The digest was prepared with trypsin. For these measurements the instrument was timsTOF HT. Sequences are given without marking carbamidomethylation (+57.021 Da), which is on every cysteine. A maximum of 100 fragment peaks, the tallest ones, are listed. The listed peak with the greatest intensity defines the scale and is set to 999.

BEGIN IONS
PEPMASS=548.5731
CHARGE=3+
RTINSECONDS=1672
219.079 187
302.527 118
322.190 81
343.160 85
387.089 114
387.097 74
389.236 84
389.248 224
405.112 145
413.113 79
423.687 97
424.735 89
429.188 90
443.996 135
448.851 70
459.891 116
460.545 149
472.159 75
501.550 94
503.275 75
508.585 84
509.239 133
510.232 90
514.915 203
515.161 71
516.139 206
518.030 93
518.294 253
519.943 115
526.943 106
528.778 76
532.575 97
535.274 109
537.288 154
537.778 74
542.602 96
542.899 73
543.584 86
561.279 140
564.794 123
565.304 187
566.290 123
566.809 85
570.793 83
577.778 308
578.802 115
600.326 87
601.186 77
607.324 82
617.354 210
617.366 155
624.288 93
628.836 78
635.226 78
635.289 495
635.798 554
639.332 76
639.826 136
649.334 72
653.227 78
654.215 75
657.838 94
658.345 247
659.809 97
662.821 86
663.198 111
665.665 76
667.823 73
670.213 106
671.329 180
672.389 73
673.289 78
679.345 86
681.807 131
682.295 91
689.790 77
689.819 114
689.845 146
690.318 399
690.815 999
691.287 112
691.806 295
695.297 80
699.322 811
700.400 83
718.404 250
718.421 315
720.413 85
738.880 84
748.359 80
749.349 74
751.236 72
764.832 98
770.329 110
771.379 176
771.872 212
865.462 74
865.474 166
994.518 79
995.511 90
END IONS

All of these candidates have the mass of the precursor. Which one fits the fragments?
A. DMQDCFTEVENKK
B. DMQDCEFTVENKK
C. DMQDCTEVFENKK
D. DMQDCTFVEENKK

DMQDCEFTVENKK, candidate B. b and y ions matched in the spectrum: 8 for A, 10 for B, 8 for C and 8 for D.

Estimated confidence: near certain, 99%
Fragment assignments: a2 = 219.079, internal-VEN = 343.160, y3 = 389.248, y7-NH3^2 = 424.735, b4-H2O = 472.159, y12^3 = 510.232, y4 = 518.294, p-NH3^3 = 542.899, y9^2 = 577.778, y5-NH3 = 600.326, y5 = 617.366, y10^2 = 635.289, y11-H2O^2 = 690.318, y11-NH3^2 = 690.815, y11^2 = 699.322, y6-H2O = 700.400, y6 = 718.404, y12^2 = 764.832, y7 = 865.474, y8 = 994.518